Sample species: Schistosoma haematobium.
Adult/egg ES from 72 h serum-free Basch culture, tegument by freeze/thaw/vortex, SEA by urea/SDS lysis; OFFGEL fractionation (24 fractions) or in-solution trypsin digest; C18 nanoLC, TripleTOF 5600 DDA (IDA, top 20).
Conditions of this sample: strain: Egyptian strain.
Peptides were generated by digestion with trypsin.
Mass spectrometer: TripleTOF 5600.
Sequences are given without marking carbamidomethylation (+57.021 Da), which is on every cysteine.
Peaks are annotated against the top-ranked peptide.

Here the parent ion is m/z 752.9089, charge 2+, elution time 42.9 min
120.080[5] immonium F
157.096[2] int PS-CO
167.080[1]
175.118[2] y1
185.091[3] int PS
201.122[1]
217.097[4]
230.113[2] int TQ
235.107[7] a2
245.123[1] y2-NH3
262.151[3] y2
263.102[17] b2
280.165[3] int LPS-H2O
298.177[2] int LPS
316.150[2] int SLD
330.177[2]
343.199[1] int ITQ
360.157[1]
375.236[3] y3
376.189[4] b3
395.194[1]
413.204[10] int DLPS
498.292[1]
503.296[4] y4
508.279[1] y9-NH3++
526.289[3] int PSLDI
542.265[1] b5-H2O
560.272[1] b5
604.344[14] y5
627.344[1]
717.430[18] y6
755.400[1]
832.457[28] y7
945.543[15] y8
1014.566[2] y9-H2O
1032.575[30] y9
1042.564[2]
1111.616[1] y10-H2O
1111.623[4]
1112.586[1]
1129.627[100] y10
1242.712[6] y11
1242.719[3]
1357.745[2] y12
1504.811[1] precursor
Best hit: FDLPSLDITQLSR
How sure: confident
Modified residues: none
Monoisotopic mass: 1503.7933 Da
Matched intensity: 92%
Backbone bonds with an ion: 12 of 12
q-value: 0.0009
Measured neutral mass: 1503.803 Da